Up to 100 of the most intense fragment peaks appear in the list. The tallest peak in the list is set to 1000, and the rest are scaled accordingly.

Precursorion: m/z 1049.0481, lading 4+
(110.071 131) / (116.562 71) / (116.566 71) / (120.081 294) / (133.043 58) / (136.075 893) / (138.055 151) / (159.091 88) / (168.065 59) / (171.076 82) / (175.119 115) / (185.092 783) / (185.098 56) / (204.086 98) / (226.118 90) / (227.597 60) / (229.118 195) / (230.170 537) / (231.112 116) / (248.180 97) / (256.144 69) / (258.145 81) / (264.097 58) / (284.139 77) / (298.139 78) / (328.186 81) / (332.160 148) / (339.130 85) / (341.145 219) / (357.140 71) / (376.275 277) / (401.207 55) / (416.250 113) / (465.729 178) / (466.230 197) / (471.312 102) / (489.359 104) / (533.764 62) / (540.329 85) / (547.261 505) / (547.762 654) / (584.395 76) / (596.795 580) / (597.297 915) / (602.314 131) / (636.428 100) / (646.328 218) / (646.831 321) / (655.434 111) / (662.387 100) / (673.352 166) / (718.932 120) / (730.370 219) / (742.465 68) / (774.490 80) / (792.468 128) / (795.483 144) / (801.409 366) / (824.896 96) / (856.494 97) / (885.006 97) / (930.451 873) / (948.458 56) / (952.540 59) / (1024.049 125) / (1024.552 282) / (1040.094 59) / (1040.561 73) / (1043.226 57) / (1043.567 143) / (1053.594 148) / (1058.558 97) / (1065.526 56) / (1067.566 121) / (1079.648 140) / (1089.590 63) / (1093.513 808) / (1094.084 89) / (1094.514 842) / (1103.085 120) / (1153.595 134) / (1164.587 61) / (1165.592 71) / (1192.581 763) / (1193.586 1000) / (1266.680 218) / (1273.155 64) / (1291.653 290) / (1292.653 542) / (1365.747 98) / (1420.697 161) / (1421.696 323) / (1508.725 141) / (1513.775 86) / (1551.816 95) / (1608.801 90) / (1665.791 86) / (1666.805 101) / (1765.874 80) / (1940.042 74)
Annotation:
ion	m/z
y1	175.119
y7	795.483
y9	1024.552
y10	1153.595
y11	1266.680
y12	1365.747
y13	1551.816
b5	1079.648
b5++	540.329
b7++	662.387
b8++	718.932
b9++	792.468
b10++	856.494
b11++	885.006
b13++	1024.049
b14++	1067.566
b15++	1103.085
b18++	1273.155
y19-NH3++	1065.526
b14-H2O++	1058.558
b15-H2O++	1094.084
Imm-H	110.071
Imm-F	120.081
Imm-Y	136.075
Imm-W	159.091
whole tag	230.170
Hits:
1) (tmt)-DYTLK(tmt)PFIFQGYDSAPQDPWVLENDGHTVLLR, confident
Modified residues: a TMT 6/10/11-plex tag on the N-terminus and a TMT 6/10/11-plex tag on K5
Chemical formula: C189[13C]8H292N44[15N]2O55
Calculated mass: 4192.1675 Da
Mass error: -1.0 ppm
Matched intensity: 22%
Backbone bonds with an ion: 17 of 31
Measured neutral mass: 4192.163 Da

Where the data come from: Source organism: Mus musculus. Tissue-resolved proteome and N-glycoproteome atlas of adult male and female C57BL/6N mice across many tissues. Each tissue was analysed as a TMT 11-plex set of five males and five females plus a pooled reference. Recorded for this sample: strain: C57BL/6N; sex: male and female mixed in TMT set. The protein sample was treated with trypsin for digestion. Fragmentation: HCD; instrument: Orbitrap Exploris 240.